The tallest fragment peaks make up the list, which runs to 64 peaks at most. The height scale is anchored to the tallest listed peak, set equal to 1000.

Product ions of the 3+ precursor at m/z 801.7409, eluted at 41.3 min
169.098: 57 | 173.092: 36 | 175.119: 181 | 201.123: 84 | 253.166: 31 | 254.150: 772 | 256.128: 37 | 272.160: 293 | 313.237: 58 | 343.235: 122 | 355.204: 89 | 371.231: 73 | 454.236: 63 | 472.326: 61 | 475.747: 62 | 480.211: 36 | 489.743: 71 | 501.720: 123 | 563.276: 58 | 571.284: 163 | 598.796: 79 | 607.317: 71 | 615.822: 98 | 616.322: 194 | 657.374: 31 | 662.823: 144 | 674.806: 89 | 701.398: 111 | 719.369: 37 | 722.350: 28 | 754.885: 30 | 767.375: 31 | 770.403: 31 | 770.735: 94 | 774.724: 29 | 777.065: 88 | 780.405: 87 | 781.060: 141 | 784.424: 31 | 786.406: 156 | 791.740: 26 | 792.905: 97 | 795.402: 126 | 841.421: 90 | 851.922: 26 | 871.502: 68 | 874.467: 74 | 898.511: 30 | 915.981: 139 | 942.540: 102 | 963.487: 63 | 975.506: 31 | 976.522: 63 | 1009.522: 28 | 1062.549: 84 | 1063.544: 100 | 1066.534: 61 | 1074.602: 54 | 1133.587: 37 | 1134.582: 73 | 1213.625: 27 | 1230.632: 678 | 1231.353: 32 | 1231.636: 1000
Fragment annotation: no ion series assigned
Plausible peptides: no confident match

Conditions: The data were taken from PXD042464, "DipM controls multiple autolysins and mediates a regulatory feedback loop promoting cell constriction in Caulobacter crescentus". Sample source (organism): Caulobacter vibrioides. Sample conditions: strain: NA1000 derivative; material: cells; extract: anti-FLAG co-immunoprecipitation after formaldehyde crosslinking. Digestion was done with trypsin. The mass spectrometer used was Q Exactive Plus, with HCD as the fragmentation method.